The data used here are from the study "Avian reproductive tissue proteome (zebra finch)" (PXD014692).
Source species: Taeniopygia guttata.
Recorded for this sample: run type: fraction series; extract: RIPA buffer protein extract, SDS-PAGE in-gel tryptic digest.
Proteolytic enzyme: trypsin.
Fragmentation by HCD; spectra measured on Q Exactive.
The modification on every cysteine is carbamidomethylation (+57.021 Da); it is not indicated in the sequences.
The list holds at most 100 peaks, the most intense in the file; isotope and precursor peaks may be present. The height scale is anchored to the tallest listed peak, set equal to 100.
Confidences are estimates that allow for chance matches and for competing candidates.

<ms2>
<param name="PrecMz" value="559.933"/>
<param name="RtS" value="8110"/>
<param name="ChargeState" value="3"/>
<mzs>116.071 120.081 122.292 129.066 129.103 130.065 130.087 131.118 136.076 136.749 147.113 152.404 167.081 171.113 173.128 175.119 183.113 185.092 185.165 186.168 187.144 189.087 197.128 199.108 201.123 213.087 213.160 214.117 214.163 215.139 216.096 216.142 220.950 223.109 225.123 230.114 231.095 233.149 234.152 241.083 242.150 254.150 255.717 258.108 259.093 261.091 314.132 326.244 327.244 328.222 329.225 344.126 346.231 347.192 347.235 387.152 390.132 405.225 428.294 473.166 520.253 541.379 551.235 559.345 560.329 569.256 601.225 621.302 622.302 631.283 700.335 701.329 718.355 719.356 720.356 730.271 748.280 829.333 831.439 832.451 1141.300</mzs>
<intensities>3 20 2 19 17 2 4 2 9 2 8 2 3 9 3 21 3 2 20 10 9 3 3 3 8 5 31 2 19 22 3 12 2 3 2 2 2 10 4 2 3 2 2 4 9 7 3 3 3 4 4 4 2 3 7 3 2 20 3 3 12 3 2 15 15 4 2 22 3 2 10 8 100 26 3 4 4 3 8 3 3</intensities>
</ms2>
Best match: GAEEMETVIPTDVMR
Confidence: very strong
PTMs: none; Elemental formula: C69H116N18O26S2; Explained intensity: 59%; Backbone bonds with an ion: 10 of 14; Source protein: protein deglycase (PARK7, H0YWD3); Species: Taeniopygia guttata; Measured neutral mass: 1676.777 Da
Labelled peaks:
y(6) 718.355
internal VI 213.160
y(6) 13C 719.356
y(5) 621.302
y(1) 175.119
internal VI-CO 185.165
y(3) 405.225
b(2) 129.066
y(4) 520.253
y(6)-H2O 700.335
internal PT-CO 171.113
internal EE 259.093
internal TV 201.123
y(7) 831.439
y(6)-NH3 701.329
internal EM 261.091
internal ET-H2O 213.087
b(7)-H2O 730.271
b(3) 258.108
b(7) 748.280
y(5) 13C 622.302
internal PT 199.108
internal TV-CO 173.128
b(8)-H2O 829.333
y(6) 13C2 720.356
internal TV-H2O 183.113
internal PTD 314.132
b(4) 387.152
internal ET 231.095
a(3) 230.114
internal EE-H2O 241.083
internal EEM 390.132